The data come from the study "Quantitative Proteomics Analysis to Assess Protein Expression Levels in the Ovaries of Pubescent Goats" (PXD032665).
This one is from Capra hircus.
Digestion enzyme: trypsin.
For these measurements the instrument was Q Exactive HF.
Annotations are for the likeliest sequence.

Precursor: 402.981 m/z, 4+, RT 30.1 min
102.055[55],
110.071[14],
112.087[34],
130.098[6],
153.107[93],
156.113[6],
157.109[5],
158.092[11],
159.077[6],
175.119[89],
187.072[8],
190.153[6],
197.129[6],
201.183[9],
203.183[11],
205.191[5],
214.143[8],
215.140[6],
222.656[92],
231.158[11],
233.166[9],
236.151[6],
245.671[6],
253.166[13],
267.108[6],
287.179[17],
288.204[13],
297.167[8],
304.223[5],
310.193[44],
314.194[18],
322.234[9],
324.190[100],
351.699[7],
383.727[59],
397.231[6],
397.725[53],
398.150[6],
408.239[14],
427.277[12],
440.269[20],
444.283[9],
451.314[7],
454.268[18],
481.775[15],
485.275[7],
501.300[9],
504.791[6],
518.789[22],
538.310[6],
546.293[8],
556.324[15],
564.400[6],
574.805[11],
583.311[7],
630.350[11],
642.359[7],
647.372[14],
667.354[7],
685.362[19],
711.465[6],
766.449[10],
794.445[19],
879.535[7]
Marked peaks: 175.119 = y1 +R, 222.656 = y3++ +IR, 287.179 = y4++ +E, 351.699 = y5++ +E, 408.239 = y6++ +I, 481.775 = y7++ +F, 546.293 = y8++ +E, 574.805 = y9++ +G, 231.158 = b1++ +[iTRAQ8plex]-R, 647.372 = b3 +GE, 324.190 = b3++, 794.445 = b4 +F, 397.725 = b4++, 454.268 = b5++ +I, 518.789 = b6++ +E, 583.311 = b7++ +E, 157.109 = y1-H2O, 158.092 = y1-NH3, 314.194 = y2-NH3, 427.277 = y3-NH3, 214.143 = y3-NH3++, 556.324 = y4-NH3, 685.362 = y5-NH3, 501.300 = b2-NH3, 630.350 = b3-NH3, 766.449 = a4, 159.077 = internal-GE-CO, 187.072 = internal-GE, 102.055 = imm(E), 112.087 = imm(R-NH3)
Call: [iTRAQ8plex]-RGEFIEEIRR
Estimated confidence: 0.99
PTMs: an iTRAQ 8-plex tag on the N-terminus; Molecular formula: C63[13C]7H117N22[15N]O20; Bond coverage: 8 of 9; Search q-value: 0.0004; Protein's organism: Capra hircus; Observed mass: 1607.895 Da